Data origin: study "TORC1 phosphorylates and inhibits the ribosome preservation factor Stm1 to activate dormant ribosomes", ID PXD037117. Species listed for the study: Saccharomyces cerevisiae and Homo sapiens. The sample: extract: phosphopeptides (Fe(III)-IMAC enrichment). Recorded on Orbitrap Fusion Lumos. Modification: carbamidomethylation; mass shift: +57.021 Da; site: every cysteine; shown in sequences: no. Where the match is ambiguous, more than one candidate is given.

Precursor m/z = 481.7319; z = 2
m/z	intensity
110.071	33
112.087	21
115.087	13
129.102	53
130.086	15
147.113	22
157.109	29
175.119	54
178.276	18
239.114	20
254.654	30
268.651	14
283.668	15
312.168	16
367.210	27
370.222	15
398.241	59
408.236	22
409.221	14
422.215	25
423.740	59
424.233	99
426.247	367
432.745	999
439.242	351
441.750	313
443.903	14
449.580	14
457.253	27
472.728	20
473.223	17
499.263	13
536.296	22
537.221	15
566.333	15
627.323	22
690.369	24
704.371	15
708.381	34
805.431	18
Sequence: RGVGS[+79.9663]PPGR
How sure: 99%
Other contenders: none
PTMs: phosphorylation on S5; Monoisotopic mass: 961.4495 Da; Precursor mass error: -0.2 ppm; Backbone bonds with an ion: 3 of 8; Neutral mass: 961.449 Da
Annotated peaks: R-NH3 immonium (112.087), y1-H2O (157.109), y1 (175.119), b6-H3PO4^2 (268.651), y3-NH3 (312.168), b4 (370.222), y4-H2O (408.236), y4-NH3 (409.221), y4 (426.247), p-H3PO4^2 (432.745), b5-H3PO4 (439.242), p-H2O^2 (472.728), p-NH3^2 (473.223), b6-H3PO4 (536.296), b5 (537.221), b8-H3PO4 (690.369), y8-H3PO4 (708.381)